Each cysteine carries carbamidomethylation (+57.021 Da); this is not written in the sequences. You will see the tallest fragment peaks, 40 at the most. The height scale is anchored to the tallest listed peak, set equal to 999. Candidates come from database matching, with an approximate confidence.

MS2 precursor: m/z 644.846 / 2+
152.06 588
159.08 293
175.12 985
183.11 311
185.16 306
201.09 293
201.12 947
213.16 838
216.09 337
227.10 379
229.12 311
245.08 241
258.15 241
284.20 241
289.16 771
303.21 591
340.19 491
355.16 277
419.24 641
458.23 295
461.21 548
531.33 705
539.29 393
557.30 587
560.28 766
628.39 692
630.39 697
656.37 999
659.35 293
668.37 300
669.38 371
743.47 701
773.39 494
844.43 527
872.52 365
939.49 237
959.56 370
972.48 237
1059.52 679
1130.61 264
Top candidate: GTGNSELVLDRK (uncertain, 50%) or GTGNSEIVLDRK (uncertain, 50%)
Leucine and isoleucine cannot be told apart here.
Measured neutral mass: 1287.677 Da
Peak labels (first sequence):
531.33 y4
743.47 y6
630.39 y5
303.21 y2
557.30 y10-NH3 2+
959.56 y8
872.52 y7
159.08 b2
1130.61 y10

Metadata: Species listed for the study: Alteromonas macleodii and Ruegeria pomeroyi DSS-3. Protein cleavage by trypsin. The mass spectrometer used for acquisition was Orbitrap Fusion.